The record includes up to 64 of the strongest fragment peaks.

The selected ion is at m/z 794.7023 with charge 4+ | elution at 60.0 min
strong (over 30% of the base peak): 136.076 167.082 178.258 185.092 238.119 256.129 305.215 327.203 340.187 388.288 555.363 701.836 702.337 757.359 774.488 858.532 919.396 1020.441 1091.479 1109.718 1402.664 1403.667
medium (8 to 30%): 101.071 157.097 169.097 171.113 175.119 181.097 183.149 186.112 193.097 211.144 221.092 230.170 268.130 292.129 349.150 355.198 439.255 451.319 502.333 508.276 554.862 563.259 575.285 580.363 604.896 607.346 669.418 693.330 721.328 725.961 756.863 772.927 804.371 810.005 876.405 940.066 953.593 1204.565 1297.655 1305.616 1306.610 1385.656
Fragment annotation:
ion	m/z
y1	451.319
y2	580.363
y4	1109.718
y4^2	555.363
y5^2	604.896
y6^2	669.418
y7^2	725.961
y8^2	774.488
y9^2	810.005
y10^2	858.532
y11^2	940.066
b9	1297.655
PLE internal	340.187
PLEV internal	439.255
PAPLE internal	508.276
PAPLEV internal	607.346
Y immonium	136.076
cleaved tag	305.215
Peptide call: SNC(cam)K(tmtpro)PSTFAYPAPLEVPK(tmtpro)EK(tmtpro)
Confidence: 90%
Modifications: carbamidomethylation on C3, a TMTpro tag on K4, a TMTpro tag on K18 and a TMTpro tag on K20
Elemental formula: C126[13C]21H234N28[15N]6O40S
Calculated mass: 3174.7569 Da
Intensity explained: 30%
Backbone bonds with an ion: 10 of 19
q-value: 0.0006
Precursor neutral mass: 3174.780 Da
Stretches of unproven order: S1-A9, P17-K18

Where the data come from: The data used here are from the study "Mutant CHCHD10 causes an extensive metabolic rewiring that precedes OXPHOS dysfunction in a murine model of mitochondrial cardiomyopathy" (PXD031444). The sample comes from Mus musculus. Sample details: material: heart. The proteins had been digested by trypsin. Acquired on Orbitrap Fusion Lumos with HCD.